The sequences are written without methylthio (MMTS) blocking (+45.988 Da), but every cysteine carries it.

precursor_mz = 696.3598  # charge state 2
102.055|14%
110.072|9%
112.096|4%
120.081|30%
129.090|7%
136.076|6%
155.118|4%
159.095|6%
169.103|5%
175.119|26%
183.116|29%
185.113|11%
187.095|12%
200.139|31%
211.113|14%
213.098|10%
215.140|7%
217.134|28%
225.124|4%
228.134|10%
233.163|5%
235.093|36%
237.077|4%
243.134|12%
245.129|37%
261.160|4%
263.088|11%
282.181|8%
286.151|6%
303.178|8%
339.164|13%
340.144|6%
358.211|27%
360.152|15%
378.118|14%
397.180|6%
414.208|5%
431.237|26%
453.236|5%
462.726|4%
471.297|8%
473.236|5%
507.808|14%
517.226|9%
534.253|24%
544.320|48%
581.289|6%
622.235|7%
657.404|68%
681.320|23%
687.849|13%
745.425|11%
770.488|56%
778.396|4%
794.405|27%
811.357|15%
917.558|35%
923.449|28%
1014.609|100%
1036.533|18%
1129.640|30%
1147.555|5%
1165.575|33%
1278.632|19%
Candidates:
  ICDPFLLLQQR - secure
Mods: only the fixed ones; Share of listed intensity explained: 61%; Source protein: Arsenite methyltransferase (AS3MT, A0A8V0YYR3); Position in protein: 493-503; Species: Gallus gallus; Stretches of unproven order: none
Fragment assignments: 175.119 is y1, 303.178 is y2, 431.237 is y3, 544.320 is y4, 657.404 is y5, 770.488 is y6, 917.558 is y7, 1014.609 is y8, 507.808 is y8++, 1129.640 is y9, 1278.632 is y10, 263.088 is b2, 378.118 is b3, 622.235 is b5, 286.151 is y2-NH3, 414.208 is y3-NH3, 235.093 is a2, 687.849 is prec-NH3++, 217.134 is int. PF-CO, 233.163 is int. FL-CO, 245.129 is int. PF, 261.160 is int. FL, 358.211 is int. PFL, 360.152 is int. DPF, 471.297 is int. PFLL, 473.236 is int. DPFL, 120.081 is immonium F
Further peaks fit a co-eluting peptide: QVELELFPCLR/2 at m/z 696.85, with 228.134 is b2, 534.253 is y4, 681.320 is y5, 794.405 is y6, 923.449 is y7, 1036.533 is y8, 1165.575 is y9

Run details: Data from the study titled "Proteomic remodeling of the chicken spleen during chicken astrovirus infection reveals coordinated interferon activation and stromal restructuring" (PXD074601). Sample origin: Gallus gallus. Sample conditions: strain: specific-pathogen-free White Leghorn; material: spleen; time: 4 days post-infection. Digested with trypsin. Measurements were performed with Q Exactive as the instrument.